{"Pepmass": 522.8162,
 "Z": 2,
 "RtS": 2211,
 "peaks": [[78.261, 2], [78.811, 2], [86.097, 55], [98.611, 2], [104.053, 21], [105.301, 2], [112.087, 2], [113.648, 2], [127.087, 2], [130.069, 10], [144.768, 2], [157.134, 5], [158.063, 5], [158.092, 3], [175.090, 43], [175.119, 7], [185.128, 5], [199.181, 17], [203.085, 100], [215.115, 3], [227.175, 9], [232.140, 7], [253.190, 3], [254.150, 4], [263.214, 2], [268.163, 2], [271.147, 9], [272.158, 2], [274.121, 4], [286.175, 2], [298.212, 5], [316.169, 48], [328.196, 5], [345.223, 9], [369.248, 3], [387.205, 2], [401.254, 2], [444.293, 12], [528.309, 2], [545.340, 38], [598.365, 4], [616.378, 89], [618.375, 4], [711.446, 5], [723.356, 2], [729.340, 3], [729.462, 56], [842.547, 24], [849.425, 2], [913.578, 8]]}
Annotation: {"175.119": "y1 +R", "232.140": "y2 +G", "345.223": "y3 +L", "444.293": "y4 +V", "545.340": "y5 +T", "616.378": "y6 +A", "729.462": "y7 +L", "842.547": "y8 +L", "913.578": "y9 +A", "203.085": "b2 +MA", "316.169": "b3 +L", "158.092": "y1-NH3", "215.115": "y2-NH3", "328.196": "y3-NH3", "528.309": "y5-NH3", "598.365": "y6-H2O", "711.446": "y7-H2O", "175.090": "a2", "157.134": "internal AL-CO", "185.128": "internal AL", "199.181": "internal LL-CO", "227.175": "internal LL", "254.150": "internal ATV-H2O", "272.158": "internal ATV", "286.175": "internal LAT", "298.212": "internal ALL", "369.248": "internal ALLA", "86.097": "Imm-L/I", "104.053": "Imm-M", "112.087": "Imm-R-NH3"}
Top hit: MALLATVLGR (prob. 99%)
Modifications: none
Molecular formula: C46H85N13O12S
Monoisotopic mass: 1043.6161 Da
Mass error: +1.6 ppm
Cleavages seen: 9 of 9
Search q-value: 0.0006
Organism: Homo sapiens
Stretches of unproven order: none

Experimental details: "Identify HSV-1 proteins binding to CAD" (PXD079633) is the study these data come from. Material from Homo sapiens was analysed. The study asks which herpes simplex virus 1 proteins bind the host enzyme CAD, which HSV-1 activates to drive pyrimidine synthesis and RelA deamidation. HEK293T cells expressing Flag-tagged CAD were infected with HSV-1, and CAD complexes were pulled down with anti-Flag beads (IgG beads as control) for LC-MS/MS identification of interacting proteins. Conditions of this sample: strain: HEK293T; material: cell lysate; genotype: overexpression of Flag-tagged CAD; treatment: HSV-1 infection. Digestion was done with trypsin. These are HCD spectra acquired on Q Exactive.